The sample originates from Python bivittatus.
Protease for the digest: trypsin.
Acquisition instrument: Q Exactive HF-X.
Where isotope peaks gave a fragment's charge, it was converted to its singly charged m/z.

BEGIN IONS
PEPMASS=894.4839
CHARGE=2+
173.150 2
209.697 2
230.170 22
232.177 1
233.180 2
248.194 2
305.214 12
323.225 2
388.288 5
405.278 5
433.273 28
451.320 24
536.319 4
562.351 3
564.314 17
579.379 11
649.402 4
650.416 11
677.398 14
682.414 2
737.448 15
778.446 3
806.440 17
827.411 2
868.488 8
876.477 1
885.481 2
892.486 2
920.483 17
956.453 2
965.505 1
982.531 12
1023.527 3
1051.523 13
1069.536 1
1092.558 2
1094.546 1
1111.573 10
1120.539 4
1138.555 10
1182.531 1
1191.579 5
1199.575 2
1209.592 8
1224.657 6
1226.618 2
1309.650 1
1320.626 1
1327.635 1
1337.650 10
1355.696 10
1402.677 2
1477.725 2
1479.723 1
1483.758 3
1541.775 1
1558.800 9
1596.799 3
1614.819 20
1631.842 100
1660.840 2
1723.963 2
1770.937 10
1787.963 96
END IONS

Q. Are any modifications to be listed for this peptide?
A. Yes. To report: a TMTpro tag on the N-terminus and a TMTpro tag on K10.

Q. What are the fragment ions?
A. y1 +K[+304.2071] 451.320, y2 +Q 579.379, y3 +A 650.416, y4 +S 737.448, y5 +M 868.488, y6 +N 982.531, y7 +E 1111.573, y8 +L 1224.657, y9 +M 1355.696, b1 +[+304.2071]-Q 433.273, b2 +M 564.314, b3 +L 677.398, b4 +E 806.440, b5 +N 920.483, b6 +M 1051.523, b7 +S 1138.555, b8 +A 1209.592, b9 +Q 1337.650, y2-NH3 562.351, y6-NH3 965.505, y7-NH3 1094.546, b7-H2O 1120.539, b8-H2O 1191.579, b9-NH3 1320.626, a1 405.278, a2 536.319, a3 649.402, a4 778.446, a5 892.486, a6 1023.527, a9 1309.650, prec-H2O²⁺ 885.481, prec 1787.963, tag ion 305.214

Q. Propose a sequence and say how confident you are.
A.
1) [+304.2071]-QMLENMSAQK[+304.2071] (99%)

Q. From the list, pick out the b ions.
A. b1, b2, b3, b4, b5, b6, b7, b8 and b9.